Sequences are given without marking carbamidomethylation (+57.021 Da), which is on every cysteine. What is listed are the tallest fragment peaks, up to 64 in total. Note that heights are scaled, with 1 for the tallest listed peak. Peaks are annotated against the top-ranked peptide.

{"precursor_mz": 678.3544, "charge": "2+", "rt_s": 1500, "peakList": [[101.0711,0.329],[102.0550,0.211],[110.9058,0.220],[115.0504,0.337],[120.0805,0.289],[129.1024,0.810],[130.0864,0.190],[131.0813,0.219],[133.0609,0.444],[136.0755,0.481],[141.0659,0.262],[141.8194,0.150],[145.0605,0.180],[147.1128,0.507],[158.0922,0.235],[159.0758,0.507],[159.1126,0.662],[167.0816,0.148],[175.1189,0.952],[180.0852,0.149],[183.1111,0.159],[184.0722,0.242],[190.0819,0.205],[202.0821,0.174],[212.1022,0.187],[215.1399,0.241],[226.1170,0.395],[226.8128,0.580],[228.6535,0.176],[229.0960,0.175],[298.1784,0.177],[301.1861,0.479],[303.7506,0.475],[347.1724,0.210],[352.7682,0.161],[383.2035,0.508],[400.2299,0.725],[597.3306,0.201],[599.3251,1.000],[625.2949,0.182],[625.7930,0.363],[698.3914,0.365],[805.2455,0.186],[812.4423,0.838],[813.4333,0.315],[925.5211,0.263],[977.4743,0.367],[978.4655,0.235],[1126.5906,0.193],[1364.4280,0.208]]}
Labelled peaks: {"175.1189": "y1 +R", "400.2299": "y3 +PQ", "599.3251": "y5 +AQ", "698.3914": "y6 +V", "812.4423": "y7 +N", "925.5211": "y8 +L", "1126.5906": "y10 +SN", "159.0758": "b2 +AS", "158.0922": "y1-17", "383.2035": "y3-17", "141.0659": "b2-18", "212.1022": "b3-18", "131.0813": "a2", "101.0711": "Q immonium"}
Sequence: ASASNLNVAQPQR (prob. 99%)
Precursor error: -0.8 ppm
Matched intensity: 38%
Bonds covered: 8 of 12
Measured neutral mass: 1354.694 Da

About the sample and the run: organism=Drosophila melanogaster. The study asks how Drosophila Neuroligin 2 (DNlg2) controls F-actin assembly at the neuromuscular junction. Mass spectrometry was used to find DNlg2-interacting proteins. One experiment used GFP-Trap pull-down of EGFP-tagged DNlg2 against a GFP-only control. The other used GST pull-downs of the extracellular and intracellular DNlg2 fragments incubated with adult fly head lysate. Recorded for this sample: extract: affinity pull-down. Digestion was done with trypsin. Acquisition: HCD on Q Exactive.